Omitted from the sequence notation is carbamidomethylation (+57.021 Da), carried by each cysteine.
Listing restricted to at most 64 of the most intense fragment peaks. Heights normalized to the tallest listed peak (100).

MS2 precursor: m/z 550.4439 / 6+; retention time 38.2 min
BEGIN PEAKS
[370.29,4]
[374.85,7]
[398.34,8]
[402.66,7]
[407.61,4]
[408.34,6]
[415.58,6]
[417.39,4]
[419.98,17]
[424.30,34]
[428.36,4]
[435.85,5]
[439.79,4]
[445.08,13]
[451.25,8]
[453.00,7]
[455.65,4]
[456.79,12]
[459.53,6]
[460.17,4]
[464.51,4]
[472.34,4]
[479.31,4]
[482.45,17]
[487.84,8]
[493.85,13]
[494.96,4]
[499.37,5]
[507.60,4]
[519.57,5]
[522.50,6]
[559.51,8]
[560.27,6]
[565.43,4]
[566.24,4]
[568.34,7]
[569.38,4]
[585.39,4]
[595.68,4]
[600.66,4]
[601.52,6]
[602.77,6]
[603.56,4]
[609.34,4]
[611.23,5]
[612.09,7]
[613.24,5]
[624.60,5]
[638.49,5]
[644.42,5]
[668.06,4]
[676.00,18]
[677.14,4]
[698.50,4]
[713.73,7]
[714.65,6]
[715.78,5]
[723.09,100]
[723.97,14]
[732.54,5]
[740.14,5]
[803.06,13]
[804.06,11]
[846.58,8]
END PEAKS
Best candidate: no confident match
Measured neutral mass: 3296.620 Da

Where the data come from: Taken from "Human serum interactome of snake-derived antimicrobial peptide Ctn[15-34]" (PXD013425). Biological source: Homo sapiens. Proteins were proteolysed with trypsin. For these measurements the instrument was LTQ Orbitrap Velos and fragmentation was done by CID. Fragment m/z values are accurate only to about 0.5.